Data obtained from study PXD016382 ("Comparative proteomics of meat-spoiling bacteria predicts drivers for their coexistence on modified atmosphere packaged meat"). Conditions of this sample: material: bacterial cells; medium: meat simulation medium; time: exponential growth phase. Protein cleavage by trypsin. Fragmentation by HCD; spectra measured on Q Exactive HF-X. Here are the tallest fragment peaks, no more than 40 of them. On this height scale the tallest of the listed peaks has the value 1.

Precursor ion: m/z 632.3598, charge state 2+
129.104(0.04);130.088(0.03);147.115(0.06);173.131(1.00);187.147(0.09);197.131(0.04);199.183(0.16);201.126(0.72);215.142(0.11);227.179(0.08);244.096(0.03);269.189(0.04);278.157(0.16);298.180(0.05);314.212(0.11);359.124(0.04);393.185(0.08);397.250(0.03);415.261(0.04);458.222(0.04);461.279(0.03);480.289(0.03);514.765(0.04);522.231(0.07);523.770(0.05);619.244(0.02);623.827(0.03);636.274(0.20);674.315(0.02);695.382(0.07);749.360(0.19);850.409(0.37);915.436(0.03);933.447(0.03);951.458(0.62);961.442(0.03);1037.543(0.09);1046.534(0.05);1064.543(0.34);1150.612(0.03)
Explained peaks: 147.115 -> y1 +K | 461.279 -> y4 +SLN | 695.382 -> y6 +SF | 1037.543 -> y9 +DNI | 227.179 -> b2 +IL | 129.104 -> y1-H2O | 130.088 -> y1-NH3 | 199.183 -> a2 | 314.212 -> a3
Assignment: ILDNISFSLNK, 90%
Modified residues: none; Chemical formula: C57H94N14O18; Precursor mass error: +14.2 ppm; Cleavages seen: 4 of 10; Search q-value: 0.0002; From protein: ABC-F family ATPase (CKN69_04110, A0A2R7ZUQ6); Protein positions: 334-344; Species: Carnobacterium divergens; Order not fixed by the main ion series: D3-I5, S6-F7, S8-N10
Looks chimeric with: SLLTTLNEDMK, 2+, precursor 632.84. Ions: 201.126 -> b2 | 278.157 -> y2 | 393.185 -> y3 | 415.261 -> b4 | 522.231 -> y4 | 636.274 -> y5 | 749.360 -> y6 | 850.409 -> y7 | 951.458 -> y8 | 1064.543 -> y9